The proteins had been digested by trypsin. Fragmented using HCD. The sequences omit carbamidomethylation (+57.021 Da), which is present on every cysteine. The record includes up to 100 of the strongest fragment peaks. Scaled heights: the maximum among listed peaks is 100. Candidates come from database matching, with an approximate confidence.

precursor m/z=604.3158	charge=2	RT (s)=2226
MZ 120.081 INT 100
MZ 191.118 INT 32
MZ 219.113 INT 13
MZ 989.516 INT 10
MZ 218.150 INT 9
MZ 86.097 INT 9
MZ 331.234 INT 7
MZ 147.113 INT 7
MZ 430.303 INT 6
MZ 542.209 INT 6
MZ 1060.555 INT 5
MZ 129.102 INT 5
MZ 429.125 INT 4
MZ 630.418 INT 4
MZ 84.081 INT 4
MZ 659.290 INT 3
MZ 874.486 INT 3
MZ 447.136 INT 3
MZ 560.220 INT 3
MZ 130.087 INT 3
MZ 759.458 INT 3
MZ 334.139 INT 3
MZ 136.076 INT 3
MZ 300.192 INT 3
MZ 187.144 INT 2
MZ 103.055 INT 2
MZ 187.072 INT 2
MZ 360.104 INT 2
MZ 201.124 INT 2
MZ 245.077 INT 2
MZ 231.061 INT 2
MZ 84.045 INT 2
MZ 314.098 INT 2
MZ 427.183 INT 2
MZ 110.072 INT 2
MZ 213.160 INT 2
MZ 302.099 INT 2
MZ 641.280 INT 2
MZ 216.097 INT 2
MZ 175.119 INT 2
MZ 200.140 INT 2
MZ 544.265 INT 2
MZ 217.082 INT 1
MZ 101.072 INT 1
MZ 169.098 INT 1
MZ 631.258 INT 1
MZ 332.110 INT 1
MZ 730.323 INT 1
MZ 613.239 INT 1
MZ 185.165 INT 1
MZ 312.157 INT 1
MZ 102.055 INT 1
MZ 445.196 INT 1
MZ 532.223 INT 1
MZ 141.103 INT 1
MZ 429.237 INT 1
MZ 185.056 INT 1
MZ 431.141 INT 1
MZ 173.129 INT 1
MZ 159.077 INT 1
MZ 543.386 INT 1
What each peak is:
147.113,y1 +K
218.150,y2 +A
331.234,y3 +I
430.303,y4 +V
543.386,y5 +I
630.418,y6 +S
759.458,y7 +E
874.486,y8 +D
989.516,y9 +D
1060.555,y10 +A
219.113,b2 +FA
334.139,b3 +D
129.102,y1-H2O
130.087,y1-NH3
200.140,y2-H2O
201.124,y2-NH3
429.237,y8-NH3²⁺
191.118,a2
159.077,internal-AD-CO
185.165,internal-IV-CO
187.072,internal-AD
213.160,internal-IV
217.082,internal-ES
231.061,internal-DD
245.077,internal-DE
300.192,internal-SIV
302.099,internal-ADD
314.098,internal-DES-H2O
332.110,internal-DES
360.104,internal-DDE
431.141,internal-ADDE
445.196,internal-DESI
447.136,internal-DDES
84.045,imm E-H2O
84.081,imm K-NH3
86.097,imm L/I
102.055,imm E
120.081,imm F
Proposed peptide: FADDESIVIAK
Confidence: very high
Modifications: none; Intensity explained: 85%; Measured neutral mass: 1206.617 Da